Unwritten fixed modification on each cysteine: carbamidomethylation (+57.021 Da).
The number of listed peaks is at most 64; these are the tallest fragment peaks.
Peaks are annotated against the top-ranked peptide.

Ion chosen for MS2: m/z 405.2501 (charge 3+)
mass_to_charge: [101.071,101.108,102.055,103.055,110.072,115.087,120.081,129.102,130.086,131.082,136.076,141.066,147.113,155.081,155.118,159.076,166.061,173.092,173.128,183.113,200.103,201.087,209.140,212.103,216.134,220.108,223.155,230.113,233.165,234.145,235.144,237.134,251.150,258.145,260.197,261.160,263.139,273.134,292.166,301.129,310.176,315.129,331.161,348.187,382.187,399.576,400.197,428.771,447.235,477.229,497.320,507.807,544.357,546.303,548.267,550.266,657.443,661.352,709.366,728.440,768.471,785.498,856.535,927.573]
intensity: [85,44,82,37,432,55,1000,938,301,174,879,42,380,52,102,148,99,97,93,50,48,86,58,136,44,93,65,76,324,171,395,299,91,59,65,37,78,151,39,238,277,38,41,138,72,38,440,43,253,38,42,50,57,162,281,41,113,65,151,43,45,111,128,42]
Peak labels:
147.113,y_1 +K
544.357,y_4 +RIQ
657.443,y_5 +L
785.498,y_6 +Q
856.535,y_7 +A
428.771,y_7++
927.573,y_8 +A
507.807,y_9++ +S
129.102,y_1-H2O
130.086,y_1-NH3
258.145,y_2-NH3
768.471,y_6-NH3
183.113,b_2-NH3
101.108,a_1
399.576,precursor-NH3+++
101.071,Imm-Q
Assignment: KASAAQLRIQK
P(correct): 0.90
PTMs: none | Molecular formula: C52H96N18O15 | Monoisotopic mass: 1212.7303 Da | Intensity explained: 24% | Cleavages seen: 7 of 10 | Source protein: NEDD8-conjugating enzyme Ubc12 (Ube2m, P61082) | Location: 26-36 | Neutral mass: 1212.728 Da

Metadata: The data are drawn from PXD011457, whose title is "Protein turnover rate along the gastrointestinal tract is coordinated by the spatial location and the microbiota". organism=Mus musculus. Sample conditions: fraction: SAX fraction pH 11. The protease used was trypsin. The method of fragmentation was HCD.